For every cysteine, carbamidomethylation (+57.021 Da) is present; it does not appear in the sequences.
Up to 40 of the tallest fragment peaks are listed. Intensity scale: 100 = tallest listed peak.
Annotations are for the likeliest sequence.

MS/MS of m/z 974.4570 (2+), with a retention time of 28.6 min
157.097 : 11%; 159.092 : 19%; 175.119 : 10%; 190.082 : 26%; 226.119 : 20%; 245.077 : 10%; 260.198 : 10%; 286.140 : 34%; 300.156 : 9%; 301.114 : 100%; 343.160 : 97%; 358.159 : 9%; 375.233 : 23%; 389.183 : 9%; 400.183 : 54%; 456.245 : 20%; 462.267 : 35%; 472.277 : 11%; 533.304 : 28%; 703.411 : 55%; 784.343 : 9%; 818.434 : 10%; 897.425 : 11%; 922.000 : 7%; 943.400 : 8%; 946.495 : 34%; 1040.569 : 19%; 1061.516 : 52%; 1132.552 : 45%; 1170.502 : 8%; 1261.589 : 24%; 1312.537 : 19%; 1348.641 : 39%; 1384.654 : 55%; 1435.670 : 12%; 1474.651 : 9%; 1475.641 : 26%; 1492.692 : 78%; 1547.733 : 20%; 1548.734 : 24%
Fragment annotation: 157.097 is b1 | 175.119 is y1 | 286.140 is b2 | 300.156 is EGL internal | 301.114 is QDG internal | 343.160 is b3 | 375.233 is y3 | 456.245 is b4 | 462.267 is y4 | 533.304 is y5 | 703.411 is y7 | 818.434 is y8 | 946.495 is y9 | 1061.516 is y10 | 1132.552 is y11 | 1261.589 is y12 | 1348.641 is y13 | 1435.670 is y14 | 1475.641 is y15-NH3 | 1492.692 is y15
Interpretation: (carb)-LEGLGSSEADQDGLASTVR
Probability: 90%
Modified residues: carbamylation on the N-terminus | Elemental formula: C78H130N24O34 | Intensity explained: 67% | Cleavages seen: 16 of 18 | Source protein: Cytoskeleton-associated protein 4 (CKAP4, Q07065) | Measured neutral mass: 1946.899 Da | Order not shown by the fragments: G13-L14, T17-V18

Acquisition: In terms of species, the sample is from Homo sapiens. The fragmentation method was HCD.